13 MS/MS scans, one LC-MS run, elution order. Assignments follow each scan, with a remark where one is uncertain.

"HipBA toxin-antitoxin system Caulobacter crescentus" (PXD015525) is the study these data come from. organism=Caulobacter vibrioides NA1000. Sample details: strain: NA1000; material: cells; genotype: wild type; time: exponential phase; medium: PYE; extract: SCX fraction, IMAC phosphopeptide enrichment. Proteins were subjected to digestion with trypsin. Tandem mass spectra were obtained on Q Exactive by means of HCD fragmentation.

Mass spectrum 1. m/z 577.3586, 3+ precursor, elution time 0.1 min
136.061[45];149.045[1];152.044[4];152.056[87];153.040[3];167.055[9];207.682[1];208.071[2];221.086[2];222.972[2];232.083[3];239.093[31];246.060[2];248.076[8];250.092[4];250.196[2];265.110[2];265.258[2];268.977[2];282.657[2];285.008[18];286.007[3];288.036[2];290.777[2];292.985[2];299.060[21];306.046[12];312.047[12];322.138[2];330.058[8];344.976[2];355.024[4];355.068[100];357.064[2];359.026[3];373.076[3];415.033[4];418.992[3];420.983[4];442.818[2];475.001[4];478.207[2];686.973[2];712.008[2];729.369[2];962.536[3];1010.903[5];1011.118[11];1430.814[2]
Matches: no reliable match
Observed mass: 1729.054 Da

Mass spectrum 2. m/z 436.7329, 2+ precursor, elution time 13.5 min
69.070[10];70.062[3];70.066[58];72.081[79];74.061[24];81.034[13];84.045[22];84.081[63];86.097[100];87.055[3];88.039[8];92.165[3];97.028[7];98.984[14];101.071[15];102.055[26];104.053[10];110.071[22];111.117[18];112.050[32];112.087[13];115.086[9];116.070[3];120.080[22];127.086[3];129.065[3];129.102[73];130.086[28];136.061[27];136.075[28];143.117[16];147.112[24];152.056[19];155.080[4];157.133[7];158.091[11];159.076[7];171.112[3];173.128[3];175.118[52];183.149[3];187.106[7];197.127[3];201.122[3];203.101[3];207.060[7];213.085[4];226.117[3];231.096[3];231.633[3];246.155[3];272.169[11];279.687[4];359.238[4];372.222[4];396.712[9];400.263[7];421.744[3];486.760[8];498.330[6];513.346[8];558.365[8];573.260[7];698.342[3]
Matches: no peptide assigned
Observed mass: 871.451 Da

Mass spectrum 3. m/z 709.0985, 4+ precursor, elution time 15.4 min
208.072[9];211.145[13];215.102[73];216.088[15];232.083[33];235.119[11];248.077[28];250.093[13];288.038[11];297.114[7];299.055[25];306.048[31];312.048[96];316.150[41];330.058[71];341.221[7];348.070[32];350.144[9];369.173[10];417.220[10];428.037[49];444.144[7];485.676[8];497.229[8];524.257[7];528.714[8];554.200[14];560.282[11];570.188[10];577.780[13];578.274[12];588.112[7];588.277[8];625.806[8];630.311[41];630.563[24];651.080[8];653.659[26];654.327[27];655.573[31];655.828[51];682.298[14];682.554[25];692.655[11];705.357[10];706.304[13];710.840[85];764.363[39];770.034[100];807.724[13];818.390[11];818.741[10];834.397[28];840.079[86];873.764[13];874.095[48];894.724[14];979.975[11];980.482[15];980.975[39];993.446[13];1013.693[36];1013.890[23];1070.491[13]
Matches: no confident match
Observed mass: 2832.365 Da

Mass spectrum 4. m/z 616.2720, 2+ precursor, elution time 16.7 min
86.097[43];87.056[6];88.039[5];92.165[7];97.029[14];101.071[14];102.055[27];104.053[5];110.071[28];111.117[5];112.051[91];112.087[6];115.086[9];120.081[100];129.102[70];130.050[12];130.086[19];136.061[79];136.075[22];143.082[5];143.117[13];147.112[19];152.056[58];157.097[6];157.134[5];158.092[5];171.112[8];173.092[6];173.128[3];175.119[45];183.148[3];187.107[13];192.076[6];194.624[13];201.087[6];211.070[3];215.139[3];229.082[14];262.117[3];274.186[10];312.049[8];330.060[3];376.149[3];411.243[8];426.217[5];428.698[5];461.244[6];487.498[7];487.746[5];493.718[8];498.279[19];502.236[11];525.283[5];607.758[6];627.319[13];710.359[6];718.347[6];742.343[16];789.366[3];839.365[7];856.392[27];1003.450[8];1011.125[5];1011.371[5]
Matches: unassigned
Observed mass: 1230.529 Da

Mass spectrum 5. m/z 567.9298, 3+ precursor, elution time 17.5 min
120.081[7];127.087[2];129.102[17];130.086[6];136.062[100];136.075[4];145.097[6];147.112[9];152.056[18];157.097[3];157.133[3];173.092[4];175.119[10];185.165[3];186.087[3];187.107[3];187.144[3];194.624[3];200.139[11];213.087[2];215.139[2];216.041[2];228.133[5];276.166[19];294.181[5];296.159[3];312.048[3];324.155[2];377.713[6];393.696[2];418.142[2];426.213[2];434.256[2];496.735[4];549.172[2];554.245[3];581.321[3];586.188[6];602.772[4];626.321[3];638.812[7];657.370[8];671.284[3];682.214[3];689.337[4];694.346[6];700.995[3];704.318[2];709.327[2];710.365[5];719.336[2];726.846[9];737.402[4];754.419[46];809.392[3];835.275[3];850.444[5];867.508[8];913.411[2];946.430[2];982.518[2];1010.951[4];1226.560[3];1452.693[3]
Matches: unassigned
Observed mass: 1700.768 Da

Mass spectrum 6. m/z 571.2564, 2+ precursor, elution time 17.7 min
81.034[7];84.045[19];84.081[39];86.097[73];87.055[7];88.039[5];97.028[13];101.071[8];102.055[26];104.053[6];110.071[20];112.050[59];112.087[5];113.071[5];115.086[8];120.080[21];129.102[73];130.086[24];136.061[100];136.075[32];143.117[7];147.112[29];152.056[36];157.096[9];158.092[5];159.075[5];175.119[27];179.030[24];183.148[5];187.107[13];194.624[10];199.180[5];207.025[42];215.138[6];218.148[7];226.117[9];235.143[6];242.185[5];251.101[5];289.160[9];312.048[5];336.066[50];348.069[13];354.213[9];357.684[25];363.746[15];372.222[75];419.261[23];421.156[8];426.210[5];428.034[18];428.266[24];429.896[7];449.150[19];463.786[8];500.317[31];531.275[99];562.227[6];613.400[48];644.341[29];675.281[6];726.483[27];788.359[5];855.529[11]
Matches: unassigned
Observed mass: 1140.498 Da

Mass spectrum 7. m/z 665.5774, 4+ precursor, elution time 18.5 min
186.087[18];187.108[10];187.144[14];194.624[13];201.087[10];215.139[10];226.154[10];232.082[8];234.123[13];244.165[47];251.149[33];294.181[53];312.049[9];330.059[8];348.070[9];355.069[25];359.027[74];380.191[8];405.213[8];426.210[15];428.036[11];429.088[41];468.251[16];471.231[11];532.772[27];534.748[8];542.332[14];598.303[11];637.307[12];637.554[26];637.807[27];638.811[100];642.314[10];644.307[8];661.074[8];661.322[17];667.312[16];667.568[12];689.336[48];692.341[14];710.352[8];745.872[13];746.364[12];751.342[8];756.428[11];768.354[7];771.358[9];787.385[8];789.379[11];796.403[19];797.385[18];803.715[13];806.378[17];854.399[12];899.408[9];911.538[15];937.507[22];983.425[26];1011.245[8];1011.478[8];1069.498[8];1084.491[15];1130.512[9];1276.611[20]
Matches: no confident match
Observed mass: 2658.280 Da

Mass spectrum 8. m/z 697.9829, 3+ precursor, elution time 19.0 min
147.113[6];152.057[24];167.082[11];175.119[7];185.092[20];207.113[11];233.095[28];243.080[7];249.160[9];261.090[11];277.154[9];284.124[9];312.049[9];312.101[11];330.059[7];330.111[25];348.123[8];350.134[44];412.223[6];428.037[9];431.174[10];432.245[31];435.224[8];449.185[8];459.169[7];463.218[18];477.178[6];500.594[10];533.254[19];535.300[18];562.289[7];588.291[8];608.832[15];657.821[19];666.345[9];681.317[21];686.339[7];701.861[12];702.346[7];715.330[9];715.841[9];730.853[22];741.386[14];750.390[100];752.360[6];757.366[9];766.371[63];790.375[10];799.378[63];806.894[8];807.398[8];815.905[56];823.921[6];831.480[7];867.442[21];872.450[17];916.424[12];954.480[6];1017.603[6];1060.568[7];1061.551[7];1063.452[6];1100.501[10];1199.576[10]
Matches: {"EMSFPADGVS[+79.9663]GATRAPGPHK": "85%", "EMSFPADGVSGAT[+79.9663]RAPGPHK": "15%"}
The peaks do not settle the modification site.
Chemical formula: C86H135N26O31PS | Calculated monoisotopic mass: 2090.9245 Da | Observed mass: 2090.927 Da
Explained peaks, assuming the first:
y1	147.11
a2	233.10
b2-H2O	243.08
b2	261.09
internal-PAD	284.12
b3-H2O	330.11
b3	348.12
y8 2+	432.25
b4-H2O	477.18
y5	535.30
y13-H3PO4 2+	608.83
y13 2+	657.82
y14-H3PO4 2+	666.35
y15-H3PO4 2+	701.86
y14 2+	715.33
y16-H3PO4 2+	750.39
y16-H2O 2+	790.38
y16 2+	799.38
y17-H3PO4 2+	823.92
y18-H3PO4 2+	867.44
y18 2+	916.42
y11-H3PO4	1060.57

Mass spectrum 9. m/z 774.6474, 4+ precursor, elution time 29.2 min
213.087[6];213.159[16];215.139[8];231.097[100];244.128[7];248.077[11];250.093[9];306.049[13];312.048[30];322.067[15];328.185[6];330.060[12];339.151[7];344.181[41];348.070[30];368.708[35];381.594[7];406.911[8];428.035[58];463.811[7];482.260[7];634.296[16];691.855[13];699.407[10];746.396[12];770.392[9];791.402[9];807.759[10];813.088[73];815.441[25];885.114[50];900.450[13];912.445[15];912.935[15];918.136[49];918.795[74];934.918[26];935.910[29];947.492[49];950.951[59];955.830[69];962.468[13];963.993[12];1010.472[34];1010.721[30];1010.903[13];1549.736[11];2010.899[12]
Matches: {"TEIVTDPYRELSAEQIATLNDYLERR": "60%"}
Observed mass: 3094.560 Da
Explained peaks:
b2-H2O	213.09
b2	231.10
b3	344.18
y5 2+	368.71
y12 2+	746.40
parent-NH3 4+	770.39
y20 3+	813.09
y22 3+	885.11
y23 3+	918.14
y24 3+	955.83

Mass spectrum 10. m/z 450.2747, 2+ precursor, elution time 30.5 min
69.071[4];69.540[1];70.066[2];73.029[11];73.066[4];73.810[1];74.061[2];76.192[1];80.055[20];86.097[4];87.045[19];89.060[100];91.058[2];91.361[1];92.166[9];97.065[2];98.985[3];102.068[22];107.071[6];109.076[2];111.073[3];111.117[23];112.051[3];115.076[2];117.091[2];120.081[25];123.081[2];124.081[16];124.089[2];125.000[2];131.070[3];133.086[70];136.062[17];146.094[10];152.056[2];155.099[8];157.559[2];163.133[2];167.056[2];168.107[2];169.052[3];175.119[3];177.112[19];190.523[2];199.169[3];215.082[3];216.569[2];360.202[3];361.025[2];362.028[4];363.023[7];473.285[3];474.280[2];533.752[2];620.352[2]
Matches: unknown
Observed mass: 898.535 Da

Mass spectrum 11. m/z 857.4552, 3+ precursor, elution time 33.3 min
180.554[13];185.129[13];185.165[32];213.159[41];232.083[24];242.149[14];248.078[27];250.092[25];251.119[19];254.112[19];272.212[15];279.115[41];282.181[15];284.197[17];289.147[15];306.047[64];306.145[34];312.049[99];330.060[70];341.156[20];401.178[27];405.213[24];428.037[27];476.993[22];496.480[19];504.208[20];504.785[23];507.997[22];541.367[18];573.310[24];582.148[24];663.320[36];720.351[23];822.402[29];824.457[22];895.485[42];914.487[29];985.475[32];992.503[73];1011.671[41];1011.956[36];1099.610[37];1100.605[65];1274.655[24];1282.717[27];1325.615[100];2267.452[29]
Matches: {"IVASGGPELALQLEAEGYDRIVGAAA": "60%"}
Observed mass: 2569.344 Da
Explained peaks:
a2	185.17
b2	213.16
b3	284.20
y4	289.15
b9	824.46
b10	895.49
y10	992.50

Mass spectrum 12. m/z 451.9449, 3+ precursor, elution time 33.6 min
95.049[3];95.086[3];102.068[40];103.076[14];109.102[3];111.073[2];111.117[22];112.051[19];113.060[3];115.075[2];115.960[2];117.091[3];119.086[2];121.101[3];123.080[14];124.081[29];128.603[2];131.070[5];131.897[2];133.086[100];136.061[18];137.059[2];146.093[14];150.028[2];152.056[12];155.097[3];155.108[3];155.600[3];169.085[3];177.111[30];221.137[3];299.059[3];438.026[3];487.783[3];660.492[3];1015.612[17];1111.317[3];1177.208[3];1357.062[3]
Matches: {"AALPKLSAERLGK": "50%"}
Observed mass: 1352.813 Da
Explained peaks: no assignments

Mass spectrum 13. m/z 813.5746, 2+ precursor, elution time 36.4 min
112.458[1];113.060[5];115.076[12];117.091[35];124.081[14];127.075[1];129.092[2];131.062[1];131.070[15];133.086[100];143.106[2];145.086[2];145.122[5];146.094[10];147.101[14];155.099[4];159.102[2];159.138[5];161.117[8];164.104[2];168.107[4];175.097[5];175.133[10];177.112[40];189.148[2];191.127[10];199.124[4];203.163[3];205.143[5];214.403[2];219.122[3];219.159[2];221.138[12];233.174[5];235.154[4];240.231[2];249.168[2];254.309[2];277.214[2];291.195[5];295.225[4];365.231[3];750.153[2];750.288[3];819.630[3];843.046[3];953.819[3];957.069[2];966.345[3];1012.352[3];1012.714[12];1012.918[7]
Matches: none found
Observed mass: 1625.135 Da